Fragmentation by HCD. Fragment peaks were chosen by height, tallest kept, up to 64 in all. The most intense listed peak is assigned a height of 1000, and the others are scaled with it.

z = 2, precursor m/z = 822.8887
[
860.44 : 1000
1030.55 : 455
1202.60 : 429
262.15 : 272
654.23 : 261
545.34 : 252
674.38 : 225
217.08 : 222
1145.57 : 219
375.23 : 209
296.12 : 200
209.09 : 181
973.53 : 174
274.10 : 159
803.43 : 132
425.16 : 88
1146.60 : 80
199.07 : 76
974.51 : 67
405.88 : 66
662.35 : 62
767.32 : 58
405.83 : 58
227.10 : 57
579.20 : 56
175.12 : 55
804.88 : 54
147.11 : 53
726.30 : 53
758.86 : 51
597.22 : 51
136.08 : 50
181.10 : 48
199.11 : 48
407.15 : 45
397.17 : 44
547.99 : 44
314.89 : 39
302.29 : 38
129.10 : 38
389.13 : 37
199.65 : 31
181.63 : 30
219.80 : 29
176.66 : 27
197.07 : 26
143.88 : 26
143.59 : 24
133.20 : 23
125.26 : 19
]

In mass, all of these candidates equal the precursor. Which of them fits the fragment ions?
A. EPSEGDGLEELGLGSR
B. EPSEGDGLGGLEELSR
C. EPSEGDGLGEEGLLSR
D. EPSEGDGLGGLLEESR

Which one? C, EPSEGDGLGEEGLLSR. Series b and y, matched ions: 8 for A, 10 for B, 12 for C and 9 for D.

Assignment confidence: confident, 99%
Explained peaks: 175.12 y1 +R, 262.15 y2 +S, 375.23 y3 +L, 545.34 y5 +GL, 674.38 y6 +E, 803.43 y7 +E, 860.44 y8 +G, 973.53 y9 +L, 1030.55 y10 +G, 1145.57 y11 +D, 1202.60 y12 +G, 227.10 b2 +EP, 209.09 b2-H2O, 296.12 b3-H2O, 425.16 b4-H2O, 654.23 b7-H2O, 767.32 b8-H2O, 199.11 a2, 199.07 int SE-H2O, 217.08 int SE, 274.10 int SEG